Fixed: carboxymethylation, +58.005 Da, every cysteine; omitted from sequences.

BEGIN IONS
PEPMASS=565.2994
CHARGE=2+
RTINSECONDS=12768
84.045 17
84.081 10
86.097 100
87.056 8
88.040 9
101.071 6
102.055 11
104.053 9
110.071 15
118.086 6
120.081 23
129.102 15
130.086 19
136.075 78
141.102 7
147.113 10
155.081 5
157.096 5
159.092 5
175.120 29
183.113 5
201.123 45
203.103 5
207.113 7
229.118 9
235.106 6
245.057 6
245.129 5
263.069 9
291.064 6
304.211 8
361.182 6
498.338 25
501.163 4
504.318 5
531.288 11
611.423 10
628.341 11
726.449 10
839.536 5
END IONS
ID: ECLDLPLLR (confidence 99%)
Mods: only the fixed ones
Elemental formula: C49H84N12O16S
Monoisotopic mass: 1128.5849 Da
Precursor mass error: -0.6 ppm
Backbone bonds with an ion: 5 of 8
Measured neutral mass: 1128.584 Da
Residues whose order the peaks leave open: E1-C2, P6-L8
Peak labels: 84.05 = imm E-H2O, 86.10 = imm L/I, 88.04 = imm D, 102.06 = a(1), 175.12 = y(1), 263.07 = a(2), 291.06 = b(2), 498.34 = y(4), 501.16 = b(4)-H2O, 611.42 = y(5), 726.45 = y(6), 839.54 = y(7)

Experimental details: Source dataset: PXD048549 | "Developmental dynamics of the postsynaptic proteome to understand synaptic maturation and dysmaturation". Organisms in this study: Callithrix jacchus and Mus musculus. Recorded for this sample: health: normal; time: adult; extract: postsynaptic density fraction. Protein digestion was performed with trypsin. MS instrument: Q Exactive HF-X | fragmentation: HCD.